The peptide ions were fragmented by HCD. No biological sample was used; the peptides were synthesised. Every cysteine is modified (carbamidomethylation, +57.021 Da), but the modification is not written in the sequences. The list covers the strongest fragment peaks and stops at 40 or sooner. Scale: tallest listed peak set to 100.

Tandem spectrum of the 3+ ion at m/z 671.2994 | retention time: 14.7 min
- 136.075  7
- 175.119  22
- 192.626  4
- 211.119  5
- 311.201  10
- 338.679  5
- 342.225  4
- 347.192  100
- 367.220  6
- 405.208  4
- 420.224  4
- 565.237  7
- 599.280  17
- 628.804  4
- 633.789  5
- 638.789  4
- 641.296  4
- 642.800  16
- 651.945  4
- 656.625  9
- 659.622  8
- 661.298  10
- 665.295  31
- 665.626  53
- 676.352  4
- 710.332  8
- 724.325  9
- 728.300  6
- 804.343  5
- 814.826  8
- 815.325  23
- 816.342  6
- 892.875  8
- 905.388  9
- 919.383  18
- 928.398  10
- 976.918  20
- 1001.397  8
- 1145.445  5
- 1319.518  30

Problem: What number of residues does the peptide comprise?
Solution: 18 residues long.

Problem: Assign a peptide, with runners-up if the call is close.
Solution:
- RARPPDSSGSGESYCTER (prob. 99%)

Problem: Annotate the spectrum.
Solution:
m/z 347.192: b6^2
m/z 665.626: prec-NH3^3
m/z 665.295: prec-H2O^3
m/z 1319.518: y12
m/z 815.325: y6
m/z 175.119: y1
m/z 919.383: b17^2
m/z 599.280: b12^2
m/z 642.800: b13^2
m/z 928.398: y17^2
m/z 724.325: b14^2
m/z 1001.397: y8
m/z 892.875: y16^2
m/z 814.826: y15^2
m/z 565.237: y4
m/z 136.075: imm Y
m/z 728.300: y5
m/z 367.220: b3-NH3
m/z 804.343: b15^2
m/z 338.679: b6-NH3^2
m/z 1145.445: y10
m/z 211.119: b2-NH3
m/z 633.789: b13-H2O^2
m/z 192.626: b3^2
m/z 676.352: b6-NH3
m/z 405.208: y3